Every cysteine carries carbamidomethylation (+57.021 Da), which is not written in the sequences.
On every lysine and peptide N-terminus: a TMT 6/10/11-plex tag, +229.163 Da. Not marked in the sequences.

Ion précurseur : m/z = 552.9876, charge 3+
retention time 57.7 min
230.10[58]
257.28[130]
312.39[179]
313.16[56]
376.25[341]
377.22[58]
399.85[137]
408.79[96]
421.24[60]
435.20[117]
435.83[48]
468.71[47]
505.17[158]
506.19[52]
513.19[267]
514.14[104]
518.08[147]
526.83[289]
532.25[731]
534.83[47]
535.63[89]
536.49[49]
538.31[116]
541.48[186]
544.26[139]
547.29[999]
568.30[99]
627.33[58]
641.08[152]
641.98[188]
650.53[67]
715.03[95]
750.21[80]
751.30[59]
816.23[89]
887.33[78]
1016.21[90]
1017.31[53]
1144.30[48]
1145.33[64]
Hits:
1. FQPLTAEQHK [very strong]
Modifications: only the fixed ones
Calculated monoisotopic mass: 1655.9401 Da
Matched intensity: 34%
Cleavages seen: 7 of 9
From protein: Transmembrane protein 59-like (Tmem59l, Q7TNI2)
Species: Mus musculus
Neutral mass: 1655.941 Da
Fragment assignments: 257.28 [y2++], 376.25 [y1], 399.85 [b5-H2O++], 408.79 [b5++], 421.24 [y5++], 435.20 [b6-H2O++], 505.17 [b2], 506.19 [b2 13C], 513.19 [y2], 514.14 [y2 13C], 568.30 [y8-NH3++ or y8-H2O++], 715.03 [b4], 816.23 [b5], 887.33 [b6], 1016.21 [b7], 1017.31 [b7 13C], 1144.30 [b8]

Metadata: Taxon: Mus musculus. Digestion of the proteins employed trypsin. Which fragmentation method? CID. Fragment masses are of low resolution, good to about 0.5 m/z.